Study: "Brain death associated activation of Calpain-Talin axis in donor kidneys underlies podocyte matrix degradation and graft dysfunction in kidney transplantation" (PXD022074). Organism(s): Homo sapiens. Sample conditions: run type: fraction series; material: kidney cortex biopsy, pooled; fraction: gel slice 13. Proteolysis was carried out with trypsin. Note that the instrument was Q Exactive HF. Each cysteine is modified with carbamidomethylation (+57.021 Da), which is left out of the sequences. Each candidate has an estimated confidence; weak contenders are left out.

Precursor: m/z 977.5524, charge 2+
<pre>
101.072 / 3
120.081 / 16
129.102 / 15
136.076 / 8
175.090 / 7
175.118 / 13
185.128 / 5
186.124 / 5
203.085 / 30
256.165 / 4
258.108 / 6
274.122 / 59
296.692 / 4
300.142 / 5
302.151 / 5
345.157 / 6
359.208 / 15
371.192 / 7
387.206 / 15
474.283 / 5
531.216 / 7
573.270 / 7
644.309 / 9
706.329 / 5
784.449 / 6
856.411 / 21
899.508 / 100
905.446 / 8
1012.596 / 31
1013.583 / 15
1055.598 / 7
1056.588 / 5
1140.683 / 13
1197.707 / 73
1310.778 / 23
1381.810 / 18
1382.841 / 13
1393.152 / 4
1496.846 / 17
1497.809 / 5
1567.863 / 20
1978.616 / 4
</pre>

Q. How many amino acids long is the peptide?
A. A total of 18 residues.

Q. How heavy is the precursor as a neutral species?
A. Multiplying (m/z − 1.00728) by 2 gives a neutral mass of 1953.090 Da.

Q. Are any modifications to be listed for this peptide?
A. No modifications to list.

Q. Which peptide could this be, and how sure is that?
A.
1. AMAIADALGKIPQTVLWR	99%

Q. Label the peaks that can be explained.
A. y1 = 175.118 | y3 = 474.283 | y7 = 899.508 | y8 = 1012.596 | y9 = 1140.683 | y10 = 1197.707 | y11 = 1310.778 | y12 = 1381.810 | y13 = 1496.846 | y14++ = 784.449 | b2 = 203.085 | b3 = 274.122 | b4 = 387.206 | b6 = 573.270 | b7 = 644.309 | b11 = 1055.598 | a2 = 175.090 | a4 = 359.208 | internal-AI = 185.128 | internal-GK = 186.124 | internal-AIA = 256.165 | internal-ADA = 258.108 | internal-AIAD = 371.192 | imm. Q = 101.072

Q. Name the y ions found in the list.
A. y1, y3, y7, y8, y9, y10, y11, y12, y13 and y14.

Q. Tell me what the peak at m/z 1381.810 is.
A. Identity of m/z 1381.810: y12 - the last 12 residues (ALGKIPQTVLWR), charge 1+.

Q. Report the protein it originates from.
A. UDP-glucuronosyltransferase 1A7 (UGT1A7, Q9HAW7), residues 316 to 333 (shared; other genes: 8).

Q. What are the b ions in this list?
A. b2, b3, b4, b6, b7 and b11.